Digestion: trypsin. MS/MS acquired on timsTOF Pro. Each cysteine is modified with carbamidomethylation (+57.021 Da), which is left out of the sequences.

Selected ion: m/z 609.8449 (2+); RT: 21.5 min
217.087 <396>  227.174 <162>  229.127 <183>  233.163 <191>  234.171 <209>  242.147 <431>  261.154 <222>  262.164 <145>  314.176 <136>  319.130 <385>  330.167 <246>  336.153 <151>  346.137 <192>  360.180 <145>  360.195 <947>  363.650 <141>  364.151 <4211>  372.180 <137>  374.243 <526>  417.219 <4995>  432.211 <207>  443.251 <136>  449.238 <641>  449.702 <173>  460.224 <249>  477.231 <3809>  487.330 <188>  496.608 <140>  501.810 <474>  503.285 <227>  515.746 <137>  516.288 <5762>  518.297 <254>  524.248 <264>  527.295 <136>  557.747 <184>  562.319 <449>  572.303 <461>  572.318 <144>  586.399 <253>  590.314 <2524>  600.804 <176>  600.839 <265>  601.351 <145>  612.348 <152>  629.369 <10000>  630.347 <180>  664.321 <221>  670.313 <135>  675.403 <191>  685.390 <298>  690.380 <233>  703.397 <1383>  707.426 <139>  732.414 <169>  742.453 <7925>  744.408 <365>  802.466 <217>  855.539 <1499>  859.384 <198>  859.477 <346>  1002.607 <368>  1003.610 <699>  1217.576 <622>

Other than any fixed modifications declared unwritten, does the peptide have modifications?
No modification to report.

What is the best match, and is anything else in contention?
SEFLILVGGGAR (99%)

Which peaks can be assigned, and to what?
  360.195 y4+
  417.219 y5+
  516.288 y6+
  629.369 y7+
  742.453 y8+
  855.539 y9+
  1002.607 y10+
  501.810 y10++
  364.151 b3+
  477.231 b4+
  590.314 b5+
  703.397 b6+
  802.466 b7+
  859.477 b8+
  229.127 y2-NH3+
  612.348 y7-NH3+
  346.137 b3-H2O+
  572.303 b5-H2O+
  685.390 b6-H2O+
  336.153 a3+
  449.238 a4+
  562.319 a5+
  675.403 a6+
  600.839 p-H2O++
  227.174 int(LI)
  374.243 int(FLI)
  503.285 int(EFLI)